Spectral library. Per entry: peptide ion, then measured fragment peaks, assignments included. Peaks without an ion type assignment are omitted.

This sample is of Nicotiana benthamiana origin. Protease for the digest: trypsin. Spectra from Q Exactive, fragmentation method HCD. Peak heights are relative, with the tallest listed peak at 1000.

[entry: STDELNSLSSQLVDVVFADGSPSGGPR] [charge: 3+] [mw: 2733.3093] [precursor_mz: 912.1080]
Mass, I(rel), assignment
175.119, 193, y1
216.097, 143, int SQ
228.135, 136, int LN
334.139, 135, int FAD
433.158, 188, b4
570.299, 456, y6
623.309, 134, y13++
657.331, 251, y7
714.354, 616, y8
829.376, 744, y9
832.401, 159, a8
860.391, 148, b8
900.412, 751, y10
1029.521, 136, y21-NH3++
1047.481, 1000, y11
1146.552, 515, y12
1245.626, 236, y13
1275.594, 123, b12
1360.661, 258, y14
1489.711, 194, b14
$$$$
Estimated probability: 99%